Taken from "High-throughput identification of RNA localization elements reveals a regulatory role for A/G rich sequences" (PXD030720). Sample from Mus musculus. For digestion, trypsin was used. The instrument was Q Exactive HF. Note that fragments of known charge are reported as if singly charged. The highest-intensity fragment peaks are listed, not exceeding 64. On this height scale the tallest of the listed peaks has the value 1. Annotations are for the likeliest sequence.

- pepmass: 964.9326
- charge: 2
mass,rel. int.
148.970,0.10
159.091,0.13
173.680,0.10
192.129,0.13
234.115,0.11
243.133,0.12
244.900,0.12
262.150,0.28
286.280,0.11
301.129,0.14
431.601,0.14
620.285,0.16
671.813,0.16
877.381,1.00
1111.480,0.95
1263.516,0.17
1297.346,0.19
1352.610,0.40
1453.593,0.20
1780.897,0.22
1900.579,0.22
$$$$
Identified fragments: 262.150 [y2 +SR]; 877.381 [y8]; 1111.480 [y10 +SF]; 1352.610 [y12 +QI]; 301.129 [b2 +WN]; 159.091 [immonium W]
Possible identities:
* WNFEQISFPNMASDSR 90%
Mods: none
Elemental formula: C85H121N23O27S
Monoisotopic mass: 1927.8523 Da
Precursor error: -0.9 ppm
Matched intensity: 56%
Cleavages seen: 5 of 15
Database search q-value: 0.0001
Source protein: tRNA-splicing endonuclease subunit Sen54 (Tsen54, Q8C2A2)
Protein's organism: Mus musculus
Neutral mass: 1927.851 Da